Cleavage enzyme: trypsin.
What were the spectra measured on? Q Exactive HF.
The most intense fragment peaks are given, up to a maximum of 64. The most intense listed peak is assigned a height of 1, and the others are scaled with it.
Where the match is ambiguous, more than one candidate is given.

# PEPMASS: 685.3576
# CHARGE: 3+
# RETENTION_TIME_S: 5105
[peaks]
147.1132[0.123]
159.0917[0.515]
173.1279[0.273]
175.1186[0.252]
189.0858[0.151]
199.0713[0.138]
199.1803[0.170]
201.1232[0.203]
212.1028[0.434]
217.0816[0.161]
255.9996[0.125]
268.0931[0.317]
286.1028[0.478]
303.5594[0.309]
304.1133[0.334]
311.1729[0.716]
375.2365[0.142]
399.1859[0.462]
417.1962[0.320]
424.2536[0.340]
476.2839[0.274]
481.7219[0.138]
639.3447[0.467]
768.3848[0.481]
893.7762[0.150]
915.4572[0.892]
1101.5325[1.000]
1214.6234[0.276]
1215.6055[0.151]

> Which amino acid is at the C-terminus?
R, arginine.

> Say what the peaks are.
m/z 159.0917: Imm-W
m/z 173.1279: internal SL-CO
m/z 175.1186: y1
m/z 189.0858: a2
m/z 199.0713: b2-H2O
m/z 201.1232: internal SL
m/z 212.1028: internal PN
m/z 217.0816: b2
m/z 286.1028: b3-H2O
m/z 304.1133: b3
m/z 311.1729: y5-H2O++
m/z 375.2365: y3
m/z 399.1859: b4-H2O
m/z 417.1962: b4
m/z 424.2536: internal IPNV
m/z 476.2839: y4
m/z 639.3447: y5
m/z 768.3848: y6
m/z 915.4572: y7
m/z 1101.5325: y8
m/z 1214.6234: y9

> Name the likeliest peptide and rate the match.
DTSLIPNVLWFEYTVTR
Reliability: 99%

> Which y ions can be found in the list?
y1, y3, y4, y5, y6, y7, y8 and y9.

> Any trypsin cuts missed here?
Missed cleavages: none.